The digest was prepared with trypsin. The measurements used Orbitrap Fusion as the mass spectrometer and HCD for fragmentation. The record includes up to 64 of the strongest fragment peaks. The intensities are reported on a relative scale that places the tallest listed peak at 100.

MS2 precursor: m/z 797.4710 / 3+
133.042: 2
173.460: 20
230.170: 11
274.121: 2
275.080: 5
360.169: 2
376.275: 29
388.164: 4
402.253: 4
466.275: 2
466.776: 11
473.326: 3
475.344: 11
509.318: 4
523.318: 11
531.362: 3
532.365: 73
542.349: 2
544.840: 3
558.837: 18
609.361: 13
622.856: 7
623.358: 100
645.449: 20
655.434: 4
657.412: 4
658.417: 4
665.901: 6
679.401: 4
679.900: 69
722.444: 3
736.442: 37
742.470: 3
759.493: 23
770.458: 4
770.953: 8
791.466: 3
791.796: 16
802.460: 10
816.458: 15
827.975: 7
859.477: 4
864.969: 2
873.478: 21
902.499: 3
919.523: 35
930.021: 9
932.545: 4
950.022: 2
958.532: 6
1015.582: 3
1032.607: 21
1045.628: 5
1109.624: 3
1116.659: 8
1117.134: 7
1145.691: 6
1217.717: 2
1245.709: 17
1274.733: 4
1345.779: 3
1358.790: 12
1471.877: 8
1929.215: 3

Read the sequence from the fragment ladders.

With m/z 797.4710 and charge 3+, the precursor has a neutral mass of 2389.391 Da.

y series, C-terminal residue first, counted from water plus a proton (19.018):
y1 376.275: +357.257 = K(+229.16)
y2 475.344: +99.069 = V
y3 532.365: +57.021 = G
y4 645.449: +113.084 = L/I
y5 759.493: +114.044 = N
y6 919.523: +160.030 = C(+57.02)
y7 1032.607: +113.084 = L/I
y8 1145.691: +113.084 = L/I
y9 1274.733: +129.042 = E
y10 1345.779: +71.046 = A
From the end of the y ladder to the whole peptide (MH+): 1044.62 = an unassigned stretch

b ladder (N-terminus first), start = proton (1.007):
b 932.545: +931.538 = an unassigned stretch
b 1045.628: +113.083 = L/I
b 1116.659: +71.031 = A
b 1245.709: +129.050 = E
b 1358.790: +113.081 = L/I
b 1471.877: +113.087 = L/I

What the steps support is [gap 931.538]LAELLC[Carbamidomethyl]NLGVK[TMT6plex]; they leave the rest open. Mass does not tell L from I, so L stands for either.

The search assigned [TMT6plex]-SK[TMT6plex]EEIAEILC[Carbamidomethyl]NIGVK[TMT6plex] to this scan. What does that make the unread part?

931.538 = [TMT6plex]-SK[TMT6plex]EE (calculated 931.538)
The peptide's calculated mass is 2389.386 Da.

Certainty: 99%
Identified fragments:
immonium C(cam) 133.04
tag ion 230.17
LC[Carbamidomethyl] internal 274.12
C[Carbamidomethyl]N internal 275.08
y1+ 376.28
LC[Carbamidomethyl]N internal 388.16
b3++ 402.25
b4++ 466.78
y2+ 475.34
b5++ 523.32
y3+ 532.37
b6++ 558.84
b7++ 623.36
y4+ 645.45
b8++ 679.90
b9++ 736.44
y5-NH3+ 742.47
y5+ 759.49
parent-H2O+++ 791.47
parent-NH3+++ 791.80
b10++ 816.46
b11-NH3++ 864.97
b11++ 873.48
y6-NH3+ 902.50
y6+ 919.52
b12++ 930.02
b4+ 932.55
b13-NH3++ 950.02
b13++ 958.53
y7-NH3+ 1015.58
y7+ 1032.61
b5+ 1045.63
b6+ 1116.66
y8+ 1145.69
a7+ 1217.72
b7+ 1245.71
y9+ 1274.73
y10+ 1345.78
b8+ 1358.79
b9+ 1471.88